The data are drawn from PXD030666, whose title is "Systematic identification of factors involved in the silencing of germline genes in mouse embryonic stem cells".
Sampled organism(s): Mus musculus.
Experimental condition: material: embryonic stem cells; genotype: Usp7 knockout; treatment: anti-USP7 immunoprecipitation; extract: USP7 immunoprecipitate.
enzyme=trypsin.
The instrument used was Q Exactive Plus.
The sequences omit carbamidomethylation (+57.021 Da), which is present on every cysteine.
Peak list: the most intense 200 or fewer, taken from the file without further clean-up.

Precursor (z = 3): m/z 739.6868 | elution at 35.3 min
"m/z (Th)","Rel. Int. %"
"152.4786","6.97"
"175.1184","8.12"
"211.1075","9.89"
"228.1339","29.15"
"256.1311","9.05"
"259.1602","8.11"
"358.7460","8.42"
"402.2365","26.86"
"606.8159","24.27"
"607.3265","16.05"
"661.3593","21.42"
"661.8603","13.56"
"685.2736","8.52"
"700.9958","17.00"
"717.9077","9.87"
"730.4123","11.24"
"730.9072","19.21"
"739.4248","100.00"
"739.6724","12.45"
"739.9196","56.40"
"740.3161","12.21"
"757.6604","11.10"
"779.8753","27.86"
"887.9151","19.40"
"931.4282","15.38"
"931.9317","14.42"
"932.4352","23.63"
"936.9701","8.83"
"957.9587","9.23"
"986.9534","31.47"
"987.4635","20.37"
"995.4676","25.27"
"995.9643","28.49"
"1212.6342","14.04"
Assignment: VQQSSESSGN[Deamidated]SRPQAEAAPGTK
Confidence in the match: 0.90
Mods: deamidation on N10; Monoisotopic mass: 2216.0305 Da; Precursor error: +3.6 ppm; Intensity explained: 47%; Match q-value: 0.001; Species: Mus musculus
Explained peaks: 211.1075 = b2-NH3; 228.1339 = b2; 256.1311 = internal PGT; 402.2365 = y4; 606.8159 = y12²⁺; 779.8753 = y16²⁺; 887.9151 = y18²⁺; 931.4282 = y19²⁺; 931.9317 = y19²⁺ iso1; 932.4352 = y19²⁺ iso2; 986.9534 = y20-NH3²⁺; 987.4635 = y20-NH3²⁺ iso1; 995.4676 = y20²⁺; 995.9643 = y20²⁺ iso1; 1212.6342 = y12